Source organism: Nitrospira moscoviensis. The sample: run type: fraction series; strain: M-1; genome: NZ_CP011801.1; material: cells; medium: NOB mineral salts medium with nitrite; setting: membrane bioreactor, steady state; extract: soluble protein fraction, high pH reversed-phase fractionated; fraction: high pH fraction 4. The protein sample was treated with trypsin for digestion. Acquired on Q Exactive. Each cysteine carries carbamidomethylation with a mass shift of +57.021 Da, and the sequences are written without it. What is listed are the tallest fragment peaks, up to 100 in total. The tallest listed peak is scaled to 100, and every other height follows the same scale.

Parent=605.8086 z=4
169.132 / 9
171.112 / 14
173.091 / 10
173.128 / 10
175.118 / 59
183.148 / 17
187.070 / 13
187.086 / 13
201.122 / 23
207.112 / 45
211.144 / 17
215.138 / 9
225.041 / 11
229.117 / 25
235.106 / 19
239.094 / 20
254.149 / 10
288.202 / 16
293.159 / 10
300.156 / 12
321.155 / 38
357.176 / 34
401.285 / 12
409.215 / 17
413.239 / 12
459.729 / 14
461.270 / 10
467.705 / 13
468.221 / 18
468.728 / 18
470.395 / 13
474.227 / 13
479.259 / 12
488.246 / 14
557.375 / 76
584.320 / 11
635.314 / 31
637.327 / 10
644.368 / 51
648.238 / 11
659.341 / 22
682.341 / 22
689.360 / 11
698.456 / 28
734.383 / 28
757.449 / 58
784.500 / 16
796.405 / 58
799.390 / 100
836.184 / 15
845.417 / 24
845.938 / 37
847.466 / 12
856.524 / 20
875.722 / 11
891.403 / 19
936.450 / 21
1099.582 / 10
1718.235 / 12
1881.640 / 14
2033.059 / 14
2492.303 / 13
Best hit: KGTVTDGWQAVEIVHPVESPDR
Assignment confidence: good, 90%
Modifications: none; Monoisotopic mass: 2419.2132 Da; Explained intensity: 20%; Backbone bonds with an ion: 5 of 21; Protein: Uncharacterized protein (NITMOv2_2498, A0A0K2GD89); Location: 389-410; Precursor neutral mass: 2419.205 Da; Residues the ladder does not order: K1-W8, Q9-V14, P16-E18, S19-D21
Matched peaks:
175.118	y1
474.227	y4
799.390	y7
936.450	y8
468.728	y8(2+)
845.417	b8
300.156	int. AVE
413.239	int. AVEI
479.259	int. EIVH